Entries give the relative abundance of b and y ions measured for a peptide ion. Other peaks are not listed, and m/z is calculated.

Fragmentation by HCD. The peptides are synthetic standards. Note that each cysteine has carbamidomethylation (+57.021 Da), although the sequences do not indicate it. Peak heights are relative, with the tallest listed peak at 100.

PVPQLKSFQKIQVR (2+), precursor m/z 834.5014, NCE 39
175.119 = 31.2 "y1"
197.128 = 16.6 "b2"
274.187 = 5.9 "y2"
294.181 = 5.4 "b3"
402.246 = 12.8 "y3"
422.240 = 4.4 "b4"
503.296 = 5.3 "y8²⁺"
515.330 = 15.3 "y4"
567.343 = 10.3 "y9²⁺"
623.885 = 11.5 "y10²⁺"
643.425 = 18.9 "y5"
687.914 = 5.2 "y11²⁺"
736.441 = 41.1 "y12²⁺"
771.484 = 19.2 "y6"
918.552 = 38.9 "y7"
1005.584 = 100.0 "y8"
1133.679 = 73.5 "y9"
1246.763 = 41.2 "y10"
1374.822 = 10.8 "y11"
1471.874 = 22.3 "y12"

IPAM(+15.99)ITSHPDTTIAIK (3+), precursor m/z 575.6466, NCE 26
147.113 = 23.7 "y1"
211.144 = 14.2 "b2"
260.197 = 7.9 "y2"
282.181 = 3.3 "b3"
331.234 = 5.4 "y3"
429.217 = 5.1 "b4"
429.750 = 100.0 "y8²⁺"
434.223 = 27.2 "b8²⁺"
482.750 = 2.0 "b9²⁺"
498.280 = 2.3 "y9²⁺"
540.263 = 4.8 "b10²⁺"
541.796 = 2.1 "y10²⁺"
542.301 = 3.8 "b5"
545.366 = 2.5 "y5"
592.320 = 6.0 "y11²⁺"
641.311 = 8.4 "b12²⁺"
643.348 = 1.4 "b6"
646.413 = 10.7 "y6"
648.862 = 12.3 "y12²⁺"
697.853 = 6.9 "b13²⁺"
722.379 = 18.1 "y13²⁺"
730.380 = 4.5 "b7"
733.371 = 17.7 "b14²⁺"
757.898 = 61.2 "y14²⁺"
761.440 = 12.6 "y7"
806.424 = 73.7 "y15²⁺"
858.493 = 65.4 "y8"
867.439 = 15.7 "b8"
964.492 = 6.3 "b9"
995.552 = 1.7 "y9"
1082.584 = 2.0 "y10"
1183.632 = 2.2 "y11"
1465.736 = 1.9 "b14"

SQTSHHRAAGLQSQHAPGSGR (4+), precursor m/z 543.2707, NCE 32
216.098 = 16.6 "b2"
237.127 = 11.3 "y5²⁺"
317.146 = 3.0 "b3"
341.175 = 11.0 "y7²⁺"
376.194 = 5.5 "y4"
473.247 = 100.0 "y5"
498.262 = 2.7 "y15³⁺"
512.750 = 2.0 "y10²⁺"
517.250 = 6.1 "b10²⁺"
541.237 = 3.2 "b5"
542.933 = 22.7 "b15³⁺"
543.949 = 10.8 "y16³⁺"
544.284 = 45.9 "y6"
566.612 = 14.5 "b16³⁺"
573.792 = 3.2 "b11²⁺"
589.635 = 8.8 "y17³⁺"
597.802 = 3.0 "y12²⁺"
618.646 = 12.4 "y18³⁺"
637.821 = 8.5 "b12²⁺"
646.981 = 6.4 "b19³⁺"
652.328 = 46.1 "y19³⁺"
681.337 = 18.2 "b13²⁺"
681.343 = 18.2 "y7"
745.366 = 37.7 "b14²⁺"
746.890 = 2.8 "y15²⁺"
813.896 = 5.1 "b15²⁺"
815.419 = 2.5 "y16²⁺"
1274.635 = 2.2 "b12"

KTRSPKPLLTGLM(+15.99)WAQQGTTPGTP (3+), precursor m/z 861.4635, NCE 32
116.071 = 100.0 "y1"
217.118 = 20.9 "y2"
274.140 = 4.2 "y3"
349.719 = 1.8 "b6²⁺"
371.193 = 45.8 "y4"
386.251 = 4.9 "b3"
454.787 = 2.9 "b8²⁺"
472.240 = 4.2 "y5"
473.283 = 4.1 "b4"
511.329 = 11.2 "b9²⁺"
561.853 = 6.3 "b10²⁺"
590.364 = 3.3 "b11²⁺"
646.906 = 10.1 "b12²⁺"
698.431 = 22.9 "b6"
720.424 = 17.7 "b13²⁺"
813.463 = 11.6 "b14²⁺"
848.982 = 20.2 "b15²⁺"
908.568 = 4.1 "b8"
913.011 = 18.7 "b16²⁺"
977.041 = 14.6 "b17²⁺"
1005.551 = 8.7 "b18²⁺"
1021.652 = 5.6 "b9"
1056.075 = 9.3 "b19²⁺"
1106.599 = 21.1 "b20²⁺"
1183.636 = 4.2 "b22²⁺"
1234.160 = 3.5 "b23²⁺"
1292.805 = 2.6 "b12"

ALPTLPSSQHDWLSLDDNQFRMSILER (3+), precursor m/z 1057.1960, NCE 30
175.119 = 13.4 "y1"
185.128 = 5.7 "b2"
282.181 = 2.3 "b3"
383.229 = 16.5 "b4"
496.313 = 5.3 "b5"
647.340 = 18.2 "y10²⁺"
704.854 = 8.4 "y11²⁺"
748.402 = 2.7 "y6"
762.367 = 2.3 "y12²⁺"
862.425 = 3.8 "y14²⁺"
918.967 = 2.7 "y15²⁺"
1012.007 = 16.7 "y16²⁺"
1069.520 = 11.5 "y17²⁺"
1138.050 = 7.7 "y18²⁺"
1245.595 = 7.0 "y20²⁺"
1289.111 = 3.6 "y21²⁺"
1293.673 = 9.5 "y10"
1337.638 = 100.0 "y22²⁺"
1408.700 = 3.8 "y11"
1444.703 = 2.9 "y24²⁺"
1493.230 = 9.2 "y25²⁺"

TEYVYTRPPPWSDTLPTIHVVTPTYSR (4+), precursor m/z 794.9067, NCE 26
175.119 = 9.6 "y1"
231.098 = 100.0 "b2"
394.161 = 55.8 "b3"
457.224 = 6.0 "b7²⁺"
493.229 = 14.5 "b4"
530.283 = 14.6 "y9²⁺"
554.277 = 4.1 "b9²⁺"
623.315 = 10.1 "y5"
685.875 = 36.4 "y12²⁺"
723.044 = 7.8 "y19³⁺"
724.362 = 15.6 "y6"
739.359 = 4.0 "b12²⁺"
742.417 = 7.3 "y13²⁺"
752.376 = 5.1 "b19³⁺"
755.395 = 41.3 "y20³⁺"
785.399 = 3.3 "b20³⁺"
792.941 = 6.0 "y14²⁺"
807.429 = 10.5 "y21³⁺"
823.431 = 27.2 "y7"
841.111 = 23.6 "y22³⁺"
850.454 = 7.5 "y15²⁺"
893.970 = 13.0 "y16²⁺"
895.466 = 92.6 "y23³⁺"
913.441 = 25.1 "b7"
922.499 = 16.1 "y8"
928.489 = 46.4 "y24³⁺"
982.843 = 63.6 "y25³⁺"
1035.536 = 6.7 "y18²⁺"
1059.558 = 14.2 "y9"
1132.589 = 9.6 "y20²⁺"
1370.743 = 5.1 "y12"

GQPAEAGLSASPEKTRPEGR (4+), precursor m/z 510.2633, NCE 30
175.119 = 8.1 "y1"
181.095 = 3.1 "y3²⁺"
186.087 = 54.8 "b2"
232.140 = 16.8 "y2"
283.140 = 8.4 "b3"
357.196 = 19.4 "y9³⁺"
386.207 = 10.1 "y10³⁺"
422.243 = 9.9 "y7²⁺"
438.897 = 13.4 "y12³⁺"
458.236 = 9.0 "y4"
476.592 = 4.4 "y13³⁺"
486.765 = 10.2 "y8²⁺"
495.599 = 10.3 "y14³⁺"
519.278 = 7.7 "y15³⁺"
535.291 = 72.7 "y9²⁺"
562.292 = 10.7 "y16³⁺"
578.807 = 38.3 "y10²⁺"
585.971 = 7.7 "y17³⁺"
614.326 = 42.4 "y11²⁺"
614.337 = 42.4 "y5"
618.322 = 62.4 "y18³⁺"
657.842 = 100.0 "y12²⁺"
714.384 = 22.5 "y13²⁺"
715.385 = 5.2 "y6"
742.894 = 69.6 "y14²⁺"
778.413 = 56.9 "y15²⁺"
842.934 = 48.4 "y16²⁺"
878.453 = 34.3 "y17²⁺"